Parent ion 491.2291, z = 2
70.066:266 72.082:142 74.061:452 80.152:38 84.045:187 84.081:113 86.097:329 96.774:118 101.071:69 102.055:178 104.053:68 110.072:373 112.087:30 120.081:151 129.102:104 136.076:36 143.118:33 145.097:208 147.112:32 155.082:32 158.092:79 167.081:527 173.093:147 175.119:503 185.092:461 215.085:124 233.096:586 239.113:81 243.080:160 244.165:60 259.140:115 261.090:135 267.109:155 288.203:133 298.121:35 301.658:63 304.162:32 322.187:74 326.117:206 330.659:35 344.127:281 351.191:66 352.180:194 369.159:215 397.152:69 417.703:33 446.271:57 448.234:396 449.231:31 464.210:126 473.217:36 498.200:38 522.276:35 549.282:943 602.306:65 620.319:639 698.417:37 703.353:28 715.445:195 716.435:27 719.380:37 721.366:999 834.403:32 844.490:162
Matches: {"EMTATC[Carbamidomethyl]LR": 0.99}
Formula: C38H68N12O14S2; Mass error: +1.7 ppm; Bond coverage: 6 of 7; Measured neutral mass: 980.444 Da; Order not fixed by the main ion series: E1-M2
Marked peaks: 175.119 (y1) | 288.203 (y2) | 448.234 (y3) | 549.282 (y4) | 620.319 (y5) | 721.366 (y6) | 261.090 (b2) | 158.092 (y1-NH3) | 602.306 (y5-H2O) | 301.658 (y5-H2O++) | 703.353 (y6-H2O) | 352.180 (y6-H2O++) | 834.403 (y7-H2O) | 417.703 (y7-H2O++) | 243.080 (b2-H2O) | 344.127 (b3-H2O) | 102.055 (a1) | 233.096 (a2) | 145.097 (internal TA-CO) | 155.082 (internal TA-H2O) | 173.093 (internal TA) | 74.061 (T immonium) | 84.045 (E-H2O immonium) | 86.097 (L/I immonium) | 104.053 (M immonium) | 112.087 (R-NH3 immonium)

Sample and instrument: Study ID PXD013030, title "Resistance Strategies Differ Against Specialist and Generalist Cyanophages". The peptides result from digestion with trypsin. Data were collected with HCD fragmentation on Q Exactive.